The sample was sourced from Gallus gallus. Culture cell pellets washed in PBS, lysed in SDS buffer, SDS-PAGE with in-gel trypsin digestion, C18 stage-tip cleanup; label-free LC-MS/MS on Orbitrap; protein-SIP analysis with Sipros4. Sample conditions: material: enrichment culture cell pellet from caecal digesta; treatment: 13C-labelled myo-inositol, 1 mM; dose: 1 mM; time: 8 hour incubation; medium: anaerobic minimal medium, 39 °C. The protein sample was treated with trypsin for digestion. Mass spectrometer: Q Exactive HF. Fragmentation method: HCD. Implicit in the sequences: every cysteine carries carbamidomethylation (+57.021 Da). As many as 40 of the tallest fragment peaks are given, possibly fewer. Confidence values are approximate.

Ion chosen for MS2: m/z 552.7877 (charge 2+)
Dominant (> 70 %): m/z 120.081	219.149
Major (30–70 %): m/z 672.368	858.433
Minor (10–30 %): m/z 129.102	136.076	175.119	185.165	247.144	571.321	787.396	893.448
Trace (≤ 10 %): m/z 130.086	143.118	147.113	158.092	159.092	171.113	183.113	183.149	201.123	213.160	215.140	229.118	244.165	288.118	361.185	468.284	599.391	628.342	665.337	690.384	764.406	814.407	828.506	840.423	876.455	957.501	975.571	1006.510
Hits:
1) FVADTPLGER | 99%
Mods: none | Formula: C49H77N13O16 | Calculated mass: 1103.5611 Da | Precursor error: -0.2 ppm | Share of listed intensity explained: 74% | Backbone bonds with an ion: 7 of 9 | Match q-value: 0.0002 | Precursor neutral mass: 1103.561 Da | Residues whose order the peaks leave open: P6-L7, G8-E9
Annotation: Imm-F = 120.081; internal VA-CO = 143.118; y1-NH3 = 158.092; internal VA = 171.113; y1 = 175.119; a2 = 219.149; b2 = 247.144; internal ADT = 288.118; y3 = 361.185; y5 = 571.321; y6 = 672.368; y7 = 787.396; y8-H2O = 840.423; y8 = 858.433; y9 = 957.501